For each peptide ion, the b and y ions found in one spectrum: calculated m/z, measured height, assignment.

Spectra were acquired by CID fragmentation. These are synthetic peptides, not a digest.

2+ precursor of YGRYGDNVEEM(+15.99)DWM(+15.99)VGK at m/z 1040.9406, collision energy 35
636.317;461 (y5)
712.305;1000 (b6)
751.344;77 (y6)
889.843;77 (b14 2+)
898.380;154 (y7)
925.416;231 (b8)
930.898;154 (y15 2+)
939.377;154 (b15 2+)
967.888;154 (b16 2+)
1027.422;77 (y8)
1054.459;308 (b9)
1183.501;231 (b10)
1330.537;154 (b11)
1369.576;539 (y11)
1445.564;923 (b12)
1631.643;154 (b13)
1778.678;154 (b14)
1877.747;77 (b15)

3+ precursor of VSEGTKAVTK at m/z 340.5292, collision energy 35
147.113;10 (y1)
187.108;40 (b2)
316.150;30 (b3)
324.208;10 (y6 2+)
352.719;50 (y7 2+)
417.240;200 (y8 2+)
418.266;180 (y4)
437.237;30 (b9 2+)
460.756;1000 (y9 2+)

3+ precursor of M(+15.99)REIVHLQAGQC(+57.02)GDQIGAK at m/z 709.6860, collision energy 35
275.171;40 (y3)
388.255;20 (y4)
391.703;180 (b6 2+)
424.700;20 (y8 2+)
433.186;10 (b3)
448.245;90 (b7 2+)
512.274;190 (b8 2+)
516.314;100 (y5)
517.240;10 (y10 2+)
546.270;30 (b4)
547.792;150 (b9 2+)
552.759;30 (y11 2+)
576.303;50 (b10 2+)
616.788;40 (y12 2+)
631.341;40 (y6)
640.332;110 (b11 2+)
645.339;190 (b5)
673.330;200 (y13 2+)
688.362;1000 (y7)
720.348;30 (b12 2+)
741.860;50 (y14 2+)
748.858;20 (b13 2+)
782.398;150 (b6)
791.394;20 (y15 2+)
806.372;120 (b14 2+)
847.936;10 (y16 2+)
848.393;100 (y8)
870.401;90 (b15 2+)
895.482;80 (b7)
912.457;40 (y17 2+)
926.943;110 (b16 2+)
955.454;30 (b17 2+)
976.452;40 (y9)
990.973;70 (b18 2+)
1023.540;20 (b8)
1033.473;170 (y10)
1104.510;190 (y11)
1232.569;50 (y12)
1345.653;20 (y13)

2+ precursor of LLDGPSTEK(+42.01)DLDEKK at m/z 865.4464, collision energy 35
275.208;30 (y2)
342.202;10 (b3)
399.224;10 (b4)
404.250;80 (y3)
519.277;60 (y4)
574.296;20 (y9 2+)
583.309;10 (b6)
632.361;130 (y5)
666.338;140 (y11 2+)
684.356;10 (b7)
694.849;1000 (y12 2+)
728.346;20 (b13 2+)
747.388;90 (y6)
752.362;430 (y13 2+)
792.394;10 (b14 2+)
808.904;70 (y14 2+)
813.399;40 (b8)
917.494;130 (y7)
983.504;50 (b9)
1046.536;110 (y8)
1098.531;90 (b10)
1147.584;90 (y9)
1211.615;50 (b11)
1234.616;50 (y10)
1326.642;100 (b12)
1331.669;110 (y11)
1388.690;60 (y12)
1455.685;70 (b13)
1503.717;80 (y13)
1583.780;30 (b14)

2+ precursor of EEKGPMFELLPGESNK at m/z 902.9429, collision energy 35
348.188;50 (y3)
387.187;10 (b3)
444.209;30 (b4)
477.230;10 (y4)
534.252;30 (y5)
631.305;1000 (y6)
632.816;40 (y11 2+)
636.321;20 (b11 2+)
672.302;30 (b6)
681.342;10 (y12 2+)
709.853;10 (y13 2+)
744.389;200 (y7)
772.869;20 (b14 2+)
773.900;630 (y14 2+)
819.371;40 (b7)
829.890;120 (b15 2+)
838.422;310 (y15 2+)
857.473;170 (y8)
948.413;30 (b8)
986.515;160 (y9)
1061.497;60 (b9)
1133.584;130 (y10)
1174.581;360 (b10)
1264.624;20 (y11)
1271.634;10 (b11)
1328.656;30 (b12)
1361.677;150 (y12)
1418.698;290 (y13)
1457.698;50 (b13)
1544.730;70 (b14)
1546.793;20 (y14)
1658.773;70 (b15)

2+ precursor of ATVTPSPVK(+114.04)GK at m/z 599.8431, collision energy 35
173.092;10 (b2)
204.134;50 (y2)
272.160;40 (b3)
321.700;10 (y5 2+)
365.216;10 (y6 2+)
373.208;270 (b4)
413.743;390 (y7 2+)
446.272;40 (y3)
464.267;360 (y8 2+)
470.261;40 (b5)
498.280;780 (b9 2+)
513.801;100 (y9 2+)
526.790;40 (b10 2+)
545.341;30 (y4)
557.293;40 (b6)
564.325;80 (y10 2+)
642.393;80 (y5)
729.425;60 (y6)
753.414;50 (b8)
826.478;1000 (y7)
927.526;160 (y8)
995.552;170 (b9)
1026.594;20 (y9)
1052.573;20 (b10)

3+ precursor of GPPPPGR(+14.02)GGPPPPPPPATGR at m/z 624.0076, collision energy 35
252.134;52 (b3)
349.187;26 (b4)
394.214;13 (b9 2+)
396.722;26 (y8 2+)
442.741;52 (b10 2+)
445.248;39 (y9 2+)
446.240;13 (b5)
491.267;143 (b11 2+)
493.775;65 (y10 2+)
539.793;104 (b12 2+)
542.301;117 (y11 2+)
588.320;78 (b13 2+)
598.331;26 (y6)
599.322;13 (y13 2+)
695.383;52 (y7)
712.891;13 (y15 2+)
761.418;91 (y16 2+)
787.421;52 (b9)
792.436;91 (y8)
809.944;519 (y17 2+)
858.471;1000 (y18 2+)
884.474;26 (b10)
889.489;52 (y9)
981.526;13 (b11)
986.542;26 (y10)

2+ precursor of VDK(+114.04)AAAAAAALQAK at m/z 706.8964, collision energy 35
218.150;40 (y2)
346.208;80 (y3)
457.241;330 (b3)
459.293;190 (y4)
528.278;400 (b4)
530.330;290 (y5)
598.325;50 (b12 2+)
599.315;1000 (b5)
601.367;430 (y6)
633.844;20 (b13 2+)
657.362;190 (y13 2+)
670.352;370 (b6)
672.404;600 (y7)
741.389;300 (b7)
743.441;700 (y8)
812.426;260 (b8)
814.478;750 (y9)
883.463;180 (b9)
885.515;930 (y10)
954.500;150 (b10)
956.552;700 (y11)
1067.584;140 (b11)
1195.643;70 (b12)
1266.680;70 (b13)

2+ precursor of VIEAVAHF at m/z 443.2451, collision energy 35
166.086;90 (y1)
213.160;370 (b2)
303.145;50 (y2)
337.169;20 (y6 2+)
342.202;90 (b3)
360.706;60 (b7 2+)
374.182;90 (y3)
393.711;30 (y7 2+)
413.239;70 (b4)
473.251;80 (y4)
512.308;60 (b5)
544.288;190 (y5)
583.345;20 (b6)
673.330;1000 (y6)
720.404;110 (b7)
786.414;20 (y7)